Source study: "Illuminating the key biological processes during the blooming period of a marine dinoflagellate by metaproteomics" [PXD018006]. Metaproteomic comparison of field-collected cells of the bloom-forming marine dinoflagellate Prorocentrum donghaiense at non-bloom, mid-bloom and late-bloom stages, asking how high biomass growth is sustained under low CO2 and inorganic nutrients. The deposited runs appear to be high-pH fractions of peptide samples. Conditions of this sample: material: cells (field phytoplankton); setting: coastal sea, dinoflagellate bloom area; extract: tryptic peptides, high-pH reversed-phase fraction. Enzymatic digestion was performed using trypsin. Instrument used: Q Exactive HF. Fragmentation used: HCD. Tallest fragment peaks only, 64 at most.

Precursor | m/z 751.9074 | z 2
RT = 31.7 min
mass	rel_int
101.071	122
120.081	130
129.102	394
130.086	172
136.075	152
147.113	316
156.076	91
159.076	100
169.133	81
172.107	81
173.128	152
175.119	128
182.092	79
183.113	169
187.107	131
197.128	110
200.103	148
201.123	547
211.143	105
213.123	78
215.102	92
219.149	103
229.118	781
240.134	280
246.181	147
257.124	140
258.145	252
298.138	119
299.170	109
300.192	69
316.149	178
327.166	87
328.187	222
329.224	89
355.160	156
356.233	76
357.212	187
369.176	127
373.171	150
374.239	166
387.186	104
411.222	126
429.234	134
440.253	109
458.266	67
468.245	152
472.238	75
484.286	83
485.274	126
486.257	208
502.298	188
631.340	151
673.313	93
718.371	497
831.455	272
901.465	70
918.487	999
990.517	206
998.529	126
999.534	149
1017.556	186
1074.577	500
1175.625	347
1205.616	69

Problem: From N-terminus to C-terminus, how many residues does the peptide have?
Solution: It contains 14 residues.

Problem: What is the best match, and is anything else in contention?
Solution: LDVTGVSLSEQQVK
Chance of being right: 99%

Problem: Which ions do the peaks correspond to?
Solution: 918.49 = y8, 229.12 = b2, 201.12 = a2, 1074.58 = y10, 718.37 = y6, 129.10 = y1-18, 1175.63 = y11, 147.11 = y1, 240.13 = int. VTG-18, 831.46 = y7, 258.15 = int. VTG, 328.19 = b3, 486.26 = b5, 502.30 = y4, 357.21 = y3-17, 1017.56 = y9, 316.15 = int. DVT, 130.09 = y1-17, 374.24 = y3, 468.25 = b5-18, 631.34 = y5, 373.17 = int. DVTG, 246.18 = y2, 257.12 = int. QQ, 429.23 = b4, 187.11 = int. VS, 485.27 = y4-17, 411.22 = b4-18, 101.07 = Q immonium, 298.14 = int. DVT-18, 159.08 = int. TG, 215.10 = int. DV, 484.29 = y4-18, 901.47 = y8-17, 300.19 = a3